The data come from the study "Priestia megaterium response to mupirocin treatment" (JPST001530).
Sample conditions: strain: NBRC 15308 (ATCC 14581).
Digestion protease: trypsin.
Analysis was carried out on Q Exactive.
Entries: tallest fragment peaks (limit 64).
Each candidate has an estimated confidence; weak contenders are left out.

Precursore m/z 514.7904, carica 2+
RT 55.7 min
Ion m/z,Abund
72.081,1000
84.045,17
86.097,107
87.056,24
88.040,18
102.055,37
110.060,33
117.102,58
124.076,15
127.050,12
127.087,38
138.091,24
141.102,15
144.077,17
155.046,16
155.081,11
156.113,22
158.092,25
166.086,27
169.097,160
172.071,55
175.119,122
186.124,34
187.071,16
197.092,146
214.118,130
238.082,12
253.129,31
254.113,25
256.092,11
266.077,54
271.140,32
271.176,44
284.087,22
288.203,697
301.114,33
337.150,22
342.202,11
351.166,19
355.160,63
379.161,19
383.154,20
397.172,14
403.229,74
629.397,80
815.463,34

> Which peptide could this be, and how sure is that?
VNGELLDLR - near certain

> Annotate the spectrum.
y1+: 175.119
y2+: 288.203
y3+: 403.229
y5+: 629.397
y7+: 815.463
b2+: 214.118
b3+: 271.140
y1-NH3+: 158.092
y2-NH3+: 271.176
b2-NH3+: 197.092
b3-H2O+: 253.129
b3-NH3+: 254.113
b4-NH3+: 383.154
a2+: 186.124
int NG-CO: 144.077
int NG: 172.071
int GE: 187.071
int NGE: 301.114
int LLD: 342.202
imm V: 72.081
imm E-H2O: 84.045
imm L/I: 86.097
imm N: 87.056
imm D: 88.040
imm E: 102.055